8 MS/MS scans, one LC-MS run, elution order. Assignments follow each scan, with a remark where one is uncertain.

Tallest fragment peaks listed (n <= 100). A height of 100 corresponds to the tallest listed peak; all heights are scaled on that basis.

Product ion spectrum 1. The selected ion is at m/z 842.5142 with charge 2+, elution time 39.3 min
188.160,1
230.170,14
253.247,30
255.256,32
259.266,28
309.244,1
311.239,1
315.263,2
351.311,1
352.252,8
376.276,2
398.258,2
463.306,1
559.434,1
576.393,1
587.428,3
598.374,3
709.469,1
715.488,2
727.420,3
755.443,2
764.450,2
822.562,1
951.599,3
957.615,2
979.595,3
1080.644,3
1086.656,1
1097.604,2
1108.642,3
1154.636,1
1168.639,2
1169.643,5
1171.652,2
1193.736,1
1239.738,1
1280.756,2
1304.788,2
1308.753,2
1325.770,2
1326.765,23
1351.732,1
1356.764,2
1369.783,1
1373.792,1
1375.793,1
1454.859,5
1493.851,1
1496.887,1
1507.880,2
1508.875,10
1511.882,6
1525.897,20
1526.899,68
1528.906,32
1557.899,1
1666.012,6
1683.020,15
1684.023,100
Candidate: (+229.16)-K(+229.16)QIEELSK(+229.16) plus a sodium ion in place of a proton (+21.982 Da), site not determined 40%
Matched peaks:
1684.02,precursor
230.17,tag ion
1108.64,b5
727.42,y4
1080.64,a5
587.43,b1
376.28,y1
1308.75,b7
715.49,b2
957.62,b4
1280.76,a7
1097.60,y7
576.39,y3
559.43,a1
463.31,y2

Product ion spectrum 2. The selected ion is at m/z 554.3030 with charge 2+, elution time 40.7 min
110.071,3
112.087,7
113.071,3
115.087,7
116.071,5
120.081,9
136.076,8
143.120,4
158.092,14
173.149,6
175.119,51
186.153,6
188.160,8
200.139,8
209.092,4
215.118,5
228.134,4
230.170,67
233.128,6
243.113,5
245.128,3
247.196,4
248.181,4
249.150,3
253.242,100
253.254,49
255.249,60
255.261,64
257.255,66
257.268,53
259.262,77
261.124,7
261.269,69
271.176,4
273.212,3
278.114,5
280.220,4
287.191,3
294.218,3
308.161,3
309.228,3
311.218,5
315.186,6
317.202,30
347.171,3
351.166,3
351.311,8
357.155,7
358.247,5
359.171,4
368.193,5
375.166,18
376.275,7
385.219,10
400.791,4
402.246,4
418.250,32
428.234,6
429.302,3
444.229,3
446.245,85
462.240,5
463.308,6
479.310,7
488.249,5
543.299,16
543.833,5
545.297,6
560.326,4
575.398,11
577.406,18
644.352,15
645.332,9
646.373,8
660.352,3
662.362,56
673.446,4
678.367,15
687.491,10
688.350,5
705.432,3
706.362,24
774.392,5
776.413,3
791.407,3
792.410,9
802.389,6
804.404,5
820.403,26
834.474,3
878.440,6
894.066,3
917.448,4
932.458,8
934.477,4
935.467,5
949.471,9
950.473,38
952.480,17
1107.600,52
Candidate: (+229.16)-SEP(+15.99)FNLR 50%
Matched peaks:
446.25,b2
230.17,tag ion
662.36,y5
1107.60,precursor
175.12,y1
418.25,a2
317.20,b1
820.40,b5
706.36,b4
375.17,P(+15.99)FN internal
678.37,a4
158.09,y1-17
385.22,y3-17
645.33,y5-17
120.08,immonium F
792.41,a5
112.09,immonium R-17
802.39,b5-18
428.23,b2-18
545.30,precursor-18^2
688.35,b4-18
488.25,P(+15.99)FNL internal
402.25,y3
271.18,y2-17
791.41,y6

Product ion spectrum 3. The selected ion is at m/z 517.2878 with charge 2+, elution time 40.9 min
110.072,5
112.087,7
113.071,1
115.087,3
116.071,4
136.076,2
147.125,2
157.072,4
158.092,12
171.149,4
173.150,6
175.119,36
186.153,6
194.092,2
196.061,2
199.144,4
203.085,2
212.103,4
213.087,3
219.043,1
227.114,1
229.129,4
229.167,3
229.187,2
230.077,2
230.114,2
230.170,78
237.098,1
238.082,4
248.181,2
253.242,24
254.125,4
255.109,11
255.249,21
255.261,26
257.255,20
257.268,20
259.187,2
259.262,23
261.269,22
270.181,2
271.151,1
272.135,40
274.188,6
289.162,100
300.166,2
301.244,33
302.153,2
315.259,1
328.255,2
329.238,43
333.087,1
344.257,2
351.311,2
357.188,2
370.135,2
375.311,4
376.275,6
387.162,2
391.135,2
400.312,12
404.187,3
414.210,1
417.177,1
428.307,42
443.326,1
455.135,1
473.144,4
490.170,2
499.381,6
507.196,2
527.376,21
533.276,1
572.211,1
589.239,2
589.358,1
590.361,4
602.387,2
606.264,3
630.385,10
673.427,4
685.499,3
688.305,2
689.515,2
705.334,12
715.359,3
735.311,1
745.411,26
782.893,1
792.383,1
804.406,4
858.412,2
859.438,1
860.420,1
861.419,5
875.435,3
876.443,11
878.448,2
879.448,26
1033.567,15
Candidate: [+229.1629]-VVVCDNR 85%
Matched peaks:
289.16,y2
230.17,tag ion
329.24,b1
428.31,b2
272.14,y2-17
175.12,y1
301.24,a1
745.41,b5
527.38,b3
1033.57,precursor
705.33,y6
158.09,y1-17
400.31,a2
630.39,b4
112.09,immonium R-17
499.38,a3
171.15,VV-28 internal
199.14,VV internal
606.26,y5
404.19,y3
387.16,y3-17
589.24,y5-17
203.09,VC internal
302.15,VVC internal
507.20,y4
490.17,y4-17
688.31,y6-17
230.08,DN internal
602.39,a4
219.04,CD internal
271.15,y2-18
417.18,VVCD internal
333.09,CDN internal

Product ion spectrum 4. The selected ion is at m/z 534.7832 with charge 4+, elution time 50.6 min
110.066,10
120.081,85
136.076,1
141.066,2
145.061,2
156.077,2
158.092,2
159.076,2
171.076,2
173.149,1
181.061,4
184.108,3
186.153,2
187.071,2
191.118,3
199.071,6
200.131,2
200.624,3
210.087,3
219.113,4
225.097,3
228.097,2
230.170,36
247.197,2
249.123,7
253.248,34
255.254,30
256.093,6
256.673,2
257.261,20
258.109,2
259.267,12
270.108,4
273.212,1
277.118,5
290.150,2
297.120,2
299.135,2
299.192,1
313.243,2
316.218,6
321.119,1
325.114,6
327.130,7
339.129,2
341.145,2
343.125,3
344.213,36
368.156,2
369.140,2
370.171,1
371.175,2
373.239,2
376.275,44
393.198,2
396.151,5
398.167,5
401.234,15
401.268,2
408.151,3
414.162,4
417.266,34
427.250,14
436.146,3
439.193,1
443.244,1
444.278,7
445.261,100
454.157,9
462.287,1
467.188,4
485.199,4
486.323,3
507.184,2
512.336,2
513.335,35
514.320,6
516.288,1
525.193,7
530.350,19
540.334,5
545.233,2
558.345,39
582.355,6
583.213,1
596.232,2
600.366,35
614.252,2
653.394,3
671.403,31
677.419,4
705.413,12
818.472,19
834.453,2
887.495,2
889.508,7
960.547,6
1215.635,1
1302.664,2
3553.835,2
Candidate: (+229.16)-NTIFESGT(-18.01)DAAFASHK(+229.16) 40% or (+229.16)-NTIFESGTD(-18.01)AAFASHK(+229.16) 35% or (+229.16)-NTIFES(-18.01)GTDAAFASHK(+229.16) 10%
Matched peaks (best match):
445.26,b2
120.08,immonium F
376.28,y1
558.35,b3
344.21,b1
230.17,tag ion
513.34,y2
600.37,y3
417.27,a2
671.40,y4
818.47,y5
530.35,a3
427.25,b2-18
705.41,b4
889.51,y6
249.12,FE-28 internal
327.13,GT(-18.01)DA internal
316.22,a1
256.09,GT(-18.01)D internal
960.55,y7
582.36,y3-18
199.07,T(-18.01)D internal
540.33,b3-18
277.12,FE internal
181.06,T(-18.01)D-18 internal
677.42,a4
270.11,T(-18.01)DA internal
219.11,AF internal
191.12,AF-28 internal
225.10,SH internal
653.39,y4-18
343.13,SGT(-18.01)D internal
210.09,SGT(-18.01)-18 internal
290.15,AAF internal
834.45,b5
145.06,SG internal
1302.66,y11
258.11,DAA internal
171.08,T(-18.01)D-28 internal
159.08,AS internal
341.15,T(-18.01)DAA internal
228.10,SGT(-18.01) internal
187.07,DA internal
141.07,GT(-18.01) internal
1215.64,y10

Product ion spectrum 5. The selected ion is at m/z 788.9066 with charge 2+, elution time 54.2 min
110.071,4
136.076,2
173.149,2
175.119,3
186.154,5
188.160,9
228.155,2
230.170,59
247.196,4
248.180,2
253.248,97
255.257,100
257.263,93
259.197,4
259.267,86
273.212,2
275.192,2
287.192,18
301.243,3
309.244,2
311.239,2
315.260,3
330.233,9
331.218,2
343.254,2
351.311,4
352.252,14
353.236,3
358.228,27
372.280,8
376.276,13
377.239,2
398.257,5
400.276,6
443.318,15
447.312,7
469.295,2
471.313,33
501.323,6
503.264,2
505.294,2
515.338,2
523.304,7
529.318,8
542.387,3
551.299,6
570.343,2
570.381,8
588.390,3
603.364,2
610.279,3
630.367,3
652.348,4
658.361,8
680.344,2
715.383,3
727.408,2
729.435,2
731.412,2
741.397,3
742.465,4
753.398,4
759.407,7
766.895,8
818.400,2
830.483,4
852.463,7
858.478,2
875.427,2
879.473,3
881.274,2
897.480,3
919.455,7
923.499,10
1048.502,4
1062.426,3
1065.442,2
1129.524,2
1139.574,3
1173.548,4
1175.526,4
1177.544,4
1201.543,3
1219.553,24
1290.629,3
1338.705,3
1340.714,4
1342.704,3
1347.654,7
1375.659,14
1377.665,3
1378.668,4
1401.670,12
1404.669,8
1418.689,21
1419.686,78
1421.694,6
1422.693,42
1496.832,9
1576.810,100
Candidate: (+229.16)-GEIETNDVHRR and a sodium ion in place of a proton (+21.982 Da), position not fixed by the fragments 35%
Matched peaks:
1576.81,precursor
230.17,tag ion
287.19,b1
529.32,b3
658.36,b4
759.41,b5
919.46,y7
501.32,a3
259.20,a1
1048.50,y8
110.07,immonium H
1290.63,y10
175.12,y1
630.37,a4
741.40,b5-18
818.40,y6
731.41,a5
331.22,y2

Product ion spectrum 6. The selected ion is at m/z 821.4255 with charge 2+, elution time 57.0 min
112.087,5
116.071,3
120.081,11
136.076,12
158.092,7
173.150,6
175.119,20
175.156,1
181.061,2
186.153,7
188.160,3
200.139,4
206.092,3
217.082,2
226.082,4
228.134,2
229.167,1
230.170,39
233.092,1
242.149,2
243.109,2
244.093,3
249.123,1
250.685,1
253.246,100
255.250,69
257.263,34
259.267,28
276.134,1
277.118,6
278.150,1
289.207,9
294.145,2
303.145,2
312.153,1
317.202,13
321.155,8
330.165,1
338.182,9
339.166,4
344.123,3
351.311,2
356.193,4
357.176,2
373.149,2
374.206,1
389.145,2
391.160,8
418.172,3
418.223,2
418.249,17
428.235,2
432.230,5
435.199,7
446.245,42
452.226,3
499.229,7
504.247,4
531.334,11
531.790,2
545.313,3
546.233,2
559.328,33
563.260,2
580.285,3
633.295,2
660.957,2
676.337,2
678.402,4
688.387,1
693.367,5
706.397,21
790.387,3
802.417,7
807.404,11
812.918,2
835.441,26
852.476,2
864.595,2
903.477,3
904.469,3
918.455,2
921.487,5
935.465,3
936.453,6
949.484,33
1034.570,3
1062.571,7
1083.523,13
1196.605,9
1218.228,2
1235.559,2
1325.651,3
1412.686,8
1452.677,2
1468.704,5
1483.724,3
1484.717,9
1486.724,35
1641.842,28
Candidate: unknown

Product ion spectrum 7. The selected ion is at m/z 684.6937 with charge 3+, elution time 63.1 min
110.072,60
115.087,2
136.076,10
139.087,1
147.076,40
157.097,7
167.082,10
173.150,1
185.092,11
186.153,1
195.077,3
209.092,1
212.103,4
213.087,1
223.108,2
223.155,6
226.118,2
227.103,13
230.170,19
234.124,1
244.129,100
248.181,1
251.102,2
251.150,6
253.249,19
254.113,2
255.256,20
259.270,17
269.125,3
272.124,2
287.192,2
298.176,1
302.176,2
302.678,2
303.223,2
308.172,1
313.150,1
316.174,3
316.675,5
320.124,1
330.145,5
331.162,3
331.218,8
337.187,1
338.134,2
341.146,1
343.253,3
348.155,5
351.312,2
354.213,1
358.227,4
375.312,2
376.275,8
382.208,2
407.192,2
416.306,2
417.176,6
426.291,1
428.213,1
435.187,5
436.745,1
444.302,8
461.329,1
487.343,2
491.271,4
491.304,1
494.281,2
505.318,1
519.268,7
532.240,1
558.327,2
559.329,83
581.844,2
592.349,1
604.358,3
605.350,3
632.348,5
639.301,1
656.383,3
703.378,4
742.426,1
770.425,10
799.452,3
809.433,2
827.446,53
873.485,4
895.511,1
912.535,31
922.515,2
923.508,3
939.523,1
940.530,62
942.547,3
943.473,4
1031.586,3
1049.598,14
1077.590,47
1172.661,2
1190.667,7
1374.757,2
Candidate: (+229.16)-TIDPNGLHLPSYSPSPQ 99%
Chemical formula: C89[13C]4H143N22[15N]O29
Mass error: +3.2 ppm
Share of listed intensity explained: 81%
Matched peaks:
244.13,y2
559.33,b3
940.53,b7
110.07,immonium H
827.45,b6
1077.59,b8
147.08,y1
912.54,a7
230.17,tag ion
1049.60,a8
227.10,y2-17
185.09,PS internal
167.08,PS-18 internal
136.08,immonium Y
770.43,b5
331.22,b1
444.30,b2
157.10,PS-28 internal
1190.67,b9
519.27,PNGLH internal
251.15,LH internal
223.16,LH-28 internal
632.35,PNGLHL internal
330.15,PSY-18 internal
348.16,PSY internal
435.19,PSYS internal
212.10,PN internal
799.45,a6
269.13,PNG internal
923.51,b7-17
331.16,y3
656.38,b4
254.11,SPS-18 internal
251.10,SY internal
1374.76,b11
272.12,SPS internal
226.12,y2-18
382.21,PNGL internal
416.31,a2
223.11,SY-28 internal
303.22,a1
1172.66,b9-18
338.13,SYS internal
922.52,b7-18
809.43,b6-18
532.24,PSYSP internal
426.29,b2-18
213.09,DP internal
308.17,GLH internal
298.18,LPS internal
428.21,y4
320.12,SYS-18 internal
313.15,y3-18
742.43,a5

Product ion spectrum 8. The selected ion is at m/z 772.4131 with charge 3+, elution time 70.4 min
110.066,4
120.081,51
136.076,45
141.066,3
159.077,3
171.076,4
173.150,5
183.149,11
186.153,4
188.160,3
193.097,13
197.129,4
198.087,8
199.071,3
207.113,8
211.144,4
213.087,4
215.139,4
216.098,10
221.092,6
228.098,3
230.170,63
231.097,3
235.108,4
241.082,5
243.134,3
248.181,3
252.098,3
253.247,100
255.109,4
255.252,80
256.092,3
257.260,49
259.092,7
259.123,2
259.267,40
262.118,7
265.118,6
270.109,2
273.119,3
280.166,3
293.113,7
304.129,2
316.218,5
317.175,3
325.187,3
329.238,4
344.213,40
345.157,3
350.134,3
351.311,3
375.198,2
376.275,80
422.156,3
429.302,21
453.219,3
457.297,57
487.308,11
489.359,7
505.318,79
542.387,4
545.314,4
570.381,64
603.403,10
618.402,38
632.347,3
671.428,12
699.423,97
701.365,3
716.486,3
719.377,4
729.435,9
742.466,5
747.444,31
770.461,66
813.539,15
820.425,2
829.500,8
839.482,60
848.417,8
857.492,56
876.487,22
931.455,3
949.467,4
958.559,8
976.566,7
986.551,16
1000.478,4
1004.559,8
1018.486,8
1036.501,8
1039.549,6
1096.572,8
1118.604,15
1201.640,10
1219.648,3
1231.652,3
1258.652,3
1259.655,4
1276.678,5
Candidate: (+229.16)-NILEASFNTGYEEIEK(+229.16) 75%
Matched peaks:
699.42,b4
376.28,y1
505.32,y2
770.46,b5
570.38,b3
230.17,tag ion
839.48,b6-18
457.30,b2
857.49,b6
120.08,immonium F
136.08,immonium Y
344.21,b1
618.40,y3
747.44,y4
876.49,y5
429.30,a2
986.55,b7-18
1118.60,b8
193.10,GY-28 internal
671.43,a4
487.31,y2-18
216.10,NT internal
1201.64,b9-18
729.44,y4-18
1004.56,b7
207.11,SF-28 internal
198.09,NT-18 internal
1096.57,y7
829.50,a6
976.57,a7
259.09,EE internal
262.12,FN internal
293.11,YE internal
1039.55,y6
265.12,YE-28 internal
221.09,GY internal
241.08,EE-18 internal
742.47,a5
316.22,a1
1276.68,b10
255.11,NTG-18 internal
215.14,LE-28 internal
542.39,a3
235.11,SF internal
1259.66,b10-17
141.07,AS-18 internal
1258.65,b10-18
231.10,EE-28 internal
422.16,YEE internal
243.13,LE internal
159.08,AS internal
273.12,NTG internal
1219.65,b9
350.13,GYE internal

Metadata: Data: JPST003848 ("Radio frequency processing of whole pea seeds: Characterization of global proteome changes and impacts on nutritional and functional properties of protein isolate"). Species sampled: Lathyrus oleraceus subsp. oleraceus. The sample: material: seed protein isolate. enzyme=trypsin. Data acquired on Q Exactive.